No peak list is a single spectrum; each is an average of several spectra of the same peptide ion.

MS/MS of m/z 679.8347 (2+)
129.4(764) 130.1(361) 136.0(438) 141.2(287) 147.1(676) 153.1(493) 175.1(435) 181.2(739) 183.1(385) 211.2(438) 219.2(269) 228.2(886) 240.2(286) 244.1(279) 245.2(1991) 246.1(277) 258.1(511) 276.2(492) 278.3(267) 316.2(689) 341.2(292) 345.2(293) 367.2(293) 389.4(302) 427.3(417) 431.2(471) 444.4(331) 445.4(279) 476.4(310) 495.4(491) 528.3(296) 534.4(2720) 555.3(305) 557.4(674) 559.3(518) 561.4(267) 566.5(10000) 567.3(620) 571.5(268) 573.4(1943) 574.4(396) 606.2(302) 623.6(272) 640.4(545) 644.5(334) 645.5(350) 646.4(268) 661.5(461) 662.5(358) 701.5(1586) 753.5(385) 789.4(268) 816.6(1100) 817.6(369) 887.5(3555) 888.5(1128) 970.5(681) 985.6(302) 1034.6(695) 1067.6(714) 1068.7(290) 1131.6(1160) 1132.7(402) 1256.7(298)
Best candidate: INPM[+15.9949]ADGAPSLEK
Assignment confidence: 0.99
Molecular formula: C57H95N15O21S
Calculated monoisotopic mass: 1357.6548 Da
Explained intensity: 57%
Backbone bonds with an ion: 11 of 12
Residues whose order the peaks leave open: I1-N2
Explained peaks: {"y1": 147.1, "b2-NH3": 211.2, "b2": 228.2, "y2": 276.2, "y3": 389.4, "y4": 476.4, "y5-H2O": 555.3, "y11²⁺": 566.5, "y5": 573.4, "y5+i": 574.4, "b6-H2O": 640.4, "y6": 644.5, "y7": 701.5, "y8": 816.6, "y8+i": 817.6, "y9": 887.5, "y9+i": 888.5, "b10": 970.5, "y10": 1034.6, "y11": 1131.6, "y11+i": 1132.7}

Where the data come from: Taxon: Zea mays. Ions fragmented via HCD. Fragments were measured at unit resolution, so match them within 0.5 m/z.